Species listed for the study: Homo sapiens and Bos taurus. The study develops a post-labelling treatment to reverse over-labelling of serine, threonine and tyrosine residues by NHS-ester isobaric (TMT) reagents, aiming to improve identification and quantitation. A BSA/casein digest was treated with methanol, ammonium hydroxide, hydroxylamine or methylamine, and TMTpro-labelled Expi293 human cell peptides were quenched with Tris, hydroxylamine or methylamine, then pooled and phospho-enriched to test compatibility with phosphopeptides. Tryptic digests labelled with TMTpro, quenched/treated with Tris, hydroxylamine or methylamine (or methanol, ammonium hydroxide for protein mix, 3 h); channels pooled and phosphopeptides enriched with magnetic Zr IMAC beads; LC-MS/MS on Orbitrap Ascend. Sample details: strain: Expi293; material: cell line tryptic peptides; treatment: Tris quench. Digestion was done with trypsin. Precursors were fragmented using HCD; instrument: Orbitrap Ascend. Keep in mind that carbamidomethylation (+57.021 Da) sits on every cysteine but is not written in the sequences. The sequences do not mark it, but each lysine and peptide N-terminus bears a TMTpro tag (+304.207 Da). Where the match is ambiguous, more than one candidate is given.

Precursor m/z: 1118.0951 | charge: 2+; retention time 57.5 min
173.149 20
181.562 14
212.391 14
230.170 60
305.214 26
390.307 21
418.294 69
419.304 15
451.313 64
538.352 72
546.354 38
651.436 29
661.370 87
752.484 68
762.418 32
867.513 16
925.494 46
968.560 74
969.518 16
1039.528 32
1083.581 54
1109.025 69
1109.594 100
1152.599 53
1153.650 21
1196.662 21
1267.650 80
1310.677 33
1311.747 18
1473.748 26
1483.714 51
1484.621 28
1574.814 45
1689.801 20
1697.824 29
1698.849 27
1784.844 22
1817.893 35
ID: LQDTYNLDTDTISK [very high]
Chemical formula: C85[13C]14H161N19[15N]4O34 | Mass error: -7.6 ppm | Matched intensity: 77% | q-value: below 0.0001 | Precursor neutral mass: 2234.176 Da | Residues the ladder does not order: none
Matched peaks:
305.214,cleaved tag
390.307,a1
418.294,b1
451.313,y1
538.352,y2
546.354,b2
651.436,y3
661.370,b3
752.484,y4
762.418,b4
867.513,y5
925.494,b5
968.560,y6
1039.528,b6
1083.581,y7
1109.594,p-NH3²⁺
1152.599,b7
1196.662,y8
1267.650,b8
1473.748,y10
1483.714,b10
1574.814,y11
1697.824,b12
1784.844,b13
1817.893,y13